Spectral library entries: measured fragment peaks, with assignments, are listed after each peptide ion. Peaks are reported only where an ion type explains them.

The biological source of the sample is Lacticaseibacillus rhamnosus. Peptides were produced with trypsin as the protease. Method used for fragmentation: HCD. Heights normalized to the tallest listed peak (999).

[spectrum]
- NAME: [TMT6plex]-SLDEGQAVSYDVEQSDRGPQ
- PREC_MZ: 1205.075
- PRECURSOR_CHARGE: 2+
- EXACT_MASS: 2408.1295
peak	Mass	height	Ion
1	230.1698	256	tag ion
2	244.1290	154	y2
3	301.1501	152	y3
4	317.2021	244	b1
5	430.2850	220	b2
6	457.2512	504	y4
7	545.3133	999	b3
8	674.3557	313	b4
9	787.3676	221	y7
10	859.4370	304	b6
11	930.4688	405	b7
12	1015.4818	515	y9
13	1029.5374	450	b8
14	1116.5773	122	b9
15	1196.0659	329	p-H2O++
16	1196.5668	819	p-NH3++
17	1380.5994	387	y12
18	1394.6620	340	b11
19	1550.7124	129	y14
20	1551.7048	171	y14 isotope
21	1735.7738	141	y16
22	1864.8220	220	y17
Posterior probability: 99%

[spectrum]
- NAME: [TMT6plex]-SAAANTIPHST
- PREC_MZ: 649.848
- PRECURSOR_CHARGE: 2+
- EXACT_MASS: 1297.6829
peak	Mass	height	Ion
1	110.0714	77	imm. H
2	207.1242	268	PH-CO internal
3	230.1705	159	tag ion
4	235.1190	999	PH internal
5	322.1515	121	PHS internal
6	344.1564	144	y3
7	423.1969	319	y4-H2O
8	441.2094	475	y4
9	459.2777	141	b3
10	530.3140	141	b4
11	546.8029	81	b9++
12	644.3573	286	b5
13	717.4100	106	a6
14	727.3900	257	b6-H2O
15	745.4046	995	b6
16	830.4982	88	a7
17	840.4781	164	b7-H2O
18	858.4885	523	b7
Posterior probability: 99%

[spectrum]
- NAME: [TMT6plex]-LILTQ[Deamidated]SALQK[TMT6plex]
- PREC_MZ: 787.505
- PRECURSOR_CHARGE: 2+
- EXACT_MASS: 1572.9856
peak	Mass	height	Ion
1	230.1704	999	tag ion
2	343.2552	595	b1
3	376.2776	337	y1
4	456.3390	387	b2
5	504.3364	328	y2
6	617.4210	316	y3
7	775.4847	364	y5
8	886.5486	350	b6
9	957.5784	324	b7
10	1118.6644	396	y8
11	1231.7413	335	y9
Posterior probability: 95%

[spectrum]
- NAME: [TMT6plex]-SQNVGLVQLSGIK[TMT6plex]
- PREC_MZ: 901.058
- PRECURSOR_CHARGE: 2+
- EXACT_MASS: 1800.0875
peak	Mass	height	Ion
1	230.1701	969	tag ion
2	289.2073	90	a1
3	317.2025	213	b1
4	376.2756	999	y1
5	417.2659	85	a2
6	445.2606	348	b2
7	489.3593	134	y2
8	531.3088	120	a3
9	546.3812	451	y3
10	559.3030	558	b3
11	630.3776	364	a4
12	633.4139	617	y4
13	658.3728	590	b4
14	715.3923	398	b5
15	746.4976	360	y5
16	800.4846	167	a6
17	828.4782	616	b6
18	857.5335	139	y6-NH3
19	874.5552	493	y6
20	892.0485	215	p-H2O++
21	892.5430	802	p-NH3++
22	927.5460	576	b7
23	973.6251	363	y7
24	1055.6018	316	b8
25	1086.7079	130	y8
26	1143.7308	664	y9
27	1168.6885	284	b9
28	1242.7911	148	y10
29	1255.7202	111	b10
30	1256.7294	119	b10 isotope
31	1312.7378	136	b11
32	1356.8391	162	y11
33	1425.8187	220	b12
Posterior probability: 99%

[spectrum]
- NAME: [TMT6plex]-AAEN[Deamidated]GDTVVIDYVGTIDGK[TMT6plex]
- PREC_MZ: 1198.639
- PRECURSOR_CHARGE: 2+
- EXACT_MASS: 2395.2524
peak	Mass	height	Ion
1	230.1708	429	tag ion
2	301.2073	227	b1
3	433.2983	999	y2
4	501.2890	289	b3
5	548.3273	195	y3
6	616.3148	965	b4
7	788.3586	234	b6
8	819.4758	343	y6
9	1081.6133	400	y8
10	1087.5417	218	b9
11	1196.6376	228	y9
12	1315.6588	438	b11
13	1408.7911	262	y11
14	1780.9319	240	y15
Posterior probability: 99%

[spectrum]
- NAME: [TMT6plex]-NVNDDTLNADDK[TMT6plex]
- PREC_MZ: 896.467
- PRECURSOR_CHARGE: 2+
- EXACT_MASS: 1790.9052
peak	Mass	height	Ion
1	230.1701	999	tag ion
2	344.2129	431	b1
3	376.2756	999	y1
4	415.2860	201	a2
5	443.2819	294	b2
6	491.3040	503	y2
7	557.3253	144	b3
8	606.3306	165	y3
9	672.3530	483	b4
10	677.3666	155	y4
11	787.3785	544	b5
12	791.4098	185	y5
13	887.4556	237	p-H2O++
14	887.9505	557	p-NH3++
15	888.4458	715	p-NH3++ isotope
16	1001.5083	145	b7
17	1005.5436	302	y7
18	1115.5525	100	b8
19	1116.5519	122	b8 isotope
20	1120.5692	213	y8
21	1186.5985	99	b9
22	1301.6194	232	b10
23	1349.6323	157	y10
24	1350.6469	178	y10 isotope
25	1416.6444	217	b11
26	1417.6381	291	b11 isotope
Posterior probability: 99%